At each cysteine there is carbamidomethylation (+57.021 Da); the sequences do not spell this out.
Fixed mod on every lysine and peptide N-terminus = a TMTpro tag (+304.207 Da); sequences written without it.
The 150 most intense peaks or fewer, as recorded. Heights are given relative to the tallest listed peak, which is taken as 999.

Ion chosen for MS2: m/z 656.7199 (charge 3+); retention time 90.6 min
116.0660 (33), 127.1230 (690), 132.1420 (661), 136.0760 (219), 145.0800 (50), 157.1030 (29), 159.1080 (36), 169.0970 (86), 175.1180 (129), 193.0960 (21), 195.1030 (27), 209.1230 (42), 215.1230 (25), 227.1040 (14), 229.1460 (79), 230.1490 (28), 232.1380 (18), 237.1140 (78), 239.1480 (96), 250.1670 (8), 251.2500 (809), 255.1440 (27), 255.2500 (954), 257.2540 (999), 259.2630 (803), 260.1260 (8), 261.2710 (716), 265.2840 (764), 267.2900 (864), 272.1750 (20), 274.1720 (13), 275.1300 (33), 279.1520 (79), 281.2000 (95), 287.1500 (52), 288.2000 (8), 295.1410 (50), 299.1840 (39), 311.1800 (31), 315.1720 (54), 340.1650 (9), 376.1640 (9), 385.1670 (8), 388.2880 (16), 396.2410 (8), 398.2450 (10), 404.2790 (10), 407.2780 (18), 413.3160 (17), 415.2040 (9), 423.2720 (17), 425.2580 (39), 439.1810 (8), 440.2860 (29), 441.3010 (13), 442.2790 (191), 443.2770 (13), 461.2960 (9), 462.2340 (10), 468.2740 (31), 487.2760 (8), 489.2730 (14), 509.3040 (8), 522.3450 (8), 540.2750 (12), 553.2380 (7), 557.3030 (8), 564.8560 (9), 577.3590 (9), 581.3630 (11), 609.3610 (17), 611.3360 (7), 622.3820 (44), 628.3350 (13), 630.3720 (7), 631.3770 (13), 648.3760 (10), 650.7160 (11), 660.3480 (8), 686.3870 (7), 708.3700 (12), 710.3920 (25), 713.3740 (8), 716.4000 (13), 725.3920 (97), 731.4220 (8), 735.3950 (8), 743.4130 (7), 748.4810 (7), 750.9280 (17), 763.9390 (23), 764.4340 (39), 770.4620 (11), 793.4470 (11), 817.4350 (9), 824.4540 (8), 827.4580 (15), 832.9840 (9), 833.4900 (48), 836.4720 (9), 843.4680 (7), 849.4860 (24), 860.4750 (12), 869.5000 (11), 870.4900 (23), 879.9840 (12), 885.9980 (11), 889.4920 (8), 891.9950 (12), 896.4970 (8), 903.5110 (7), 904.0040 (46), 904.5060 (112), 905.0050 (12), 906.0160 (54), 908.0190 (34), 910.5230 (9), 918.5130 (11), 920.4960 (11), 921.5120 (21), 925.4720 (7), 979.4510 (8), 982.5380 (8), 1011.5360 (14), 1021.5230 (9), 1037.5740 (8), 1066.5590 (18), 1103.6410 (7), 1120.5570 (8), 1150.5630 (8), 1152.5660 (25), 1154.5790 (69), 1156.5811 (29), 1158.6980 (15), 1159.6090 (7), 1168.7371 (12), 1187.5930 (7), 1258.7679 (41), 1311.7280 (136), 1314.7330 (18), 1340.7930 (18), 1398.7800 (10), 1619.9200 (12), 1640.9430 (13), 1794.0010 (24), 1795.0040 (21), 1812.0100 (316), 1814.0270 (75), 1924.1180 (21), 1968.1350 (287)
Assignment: YLETKPADLGPR
Probability: 90%
Close rivals: none
Calculated mass: 1967.1337 Da
Precursor error: +2.1 ppm
Share of listed intensity explained: 25%
Bonds covered: 9 of 11
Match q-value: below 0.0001
Neutral mass: 1967.138 Da
Order taken from the database: T4-K5, L9-G10
Fragment ions: y1 175.1180, y2 272.1750, y4 442.2790, y5 557.3030, y5++ 279.1520, y6 628.3350, y7 725.3920, y9 1258.7679, y11++ 750.9280, b1 468.2740, b2 581.3630, b3 710.3920, b5++ 622.3820, b6 1340.7930, b8++ 763.9390, b11 1794.0010, y2-NH3 255.1440, y3-H2O 311.1800, y4-NH3 425.2580, y5-NH3 540.2750, y7-NH3 708.3700, b4-H2O 793.4470, a1 440.2860, p-H2O+++ 650.7160, p 1968.1350, imm Y 136.0760, reporter 127.1230, reporter 132.1420, b8++ iso1 764.4340, b11 iso1 1795.0040

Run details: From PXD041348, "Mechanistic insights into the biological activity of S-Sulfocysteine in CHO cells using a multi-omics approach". Sample source (organism): Cricetulus griseus. Recorded for this sample: run type: fraction series; strain: CHO-K1 GS; material: cells; extract: tryptic peptides, high pH reversed-phase fraction; fraction: fraction 3. Proteins were proteolysed with trypsin. Instrument: timsTOF Pro.